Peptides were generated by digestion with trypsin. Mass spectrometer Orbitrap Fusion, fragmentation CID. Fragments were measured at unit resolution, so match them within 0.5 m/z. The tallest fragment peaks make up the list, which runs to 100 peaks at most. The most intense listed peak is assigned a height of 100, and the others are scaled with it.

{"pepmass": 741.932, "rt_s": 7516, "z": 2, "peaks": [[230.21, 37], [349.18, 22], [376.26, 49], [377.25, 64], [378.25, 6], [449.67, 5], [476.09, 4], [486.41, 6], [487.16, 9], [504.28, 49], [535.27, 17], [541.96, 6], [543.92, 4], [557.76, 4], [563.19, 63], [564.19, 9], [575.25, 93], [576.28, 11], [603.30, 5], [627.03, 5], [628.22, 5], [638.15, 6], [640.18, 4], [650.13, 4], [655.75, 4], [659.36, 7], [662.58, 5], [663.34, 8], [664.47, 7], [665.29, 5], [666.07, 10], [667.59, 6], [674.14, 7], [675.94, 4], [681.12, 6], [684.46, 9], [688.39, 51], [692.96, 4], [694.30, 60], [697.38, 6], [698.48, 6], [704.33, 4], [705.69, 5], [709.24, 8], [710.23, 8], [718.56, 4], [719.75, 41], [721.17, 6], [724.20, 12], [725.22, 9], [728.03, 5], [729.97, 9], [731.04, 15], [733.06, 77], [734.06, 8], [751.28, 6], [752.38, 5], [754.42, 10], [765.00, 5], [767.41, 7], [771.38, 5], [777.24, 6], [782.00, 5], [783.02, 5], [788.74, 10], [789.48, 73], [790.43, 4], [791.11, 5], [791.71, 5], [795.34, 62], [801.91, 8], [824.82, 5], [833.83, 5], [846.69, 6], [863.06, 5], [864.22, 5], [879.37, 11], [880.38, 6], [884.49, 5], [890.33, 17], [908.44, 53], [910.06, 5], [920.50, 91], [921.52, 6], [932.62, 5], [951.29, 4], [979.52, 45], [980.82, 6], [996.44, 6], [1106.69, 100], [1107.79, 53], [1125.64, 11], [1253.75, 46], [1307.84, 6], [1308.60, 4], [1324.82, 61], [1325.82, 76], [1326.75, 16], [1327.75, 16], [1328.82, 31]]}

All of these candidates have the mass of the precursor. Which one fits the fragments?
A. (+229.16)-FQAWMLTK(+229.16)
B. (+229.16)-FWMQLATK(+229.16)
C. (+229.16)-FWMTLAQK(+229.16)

Pick C, (+229.16)-FWMTLAQK(+229.16).

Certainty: 99%
Identified fragments: a1 349.18 | y1 376.26 | b1 377.25 | b1 isotope 378.25 | y2 504.28 | a2 535.27 | b2 563.19 | b2 isotope 564.19 | y3 575.25 | y3 isotope 576.28 | y4 688.39 | b3 694.30 | precursor-H2O 2+ 733.06 | a4 767.41 | y5-H2O 771.38 | y5 789.48 | y5 isotope 790.43 | b4 795.34 | b5-H2O 890.33 | b5 908.44 | y6 920.50 | y6 isotope 921.52 | b6 979.52 | y7 1106.69 | y7 isotope 1107.79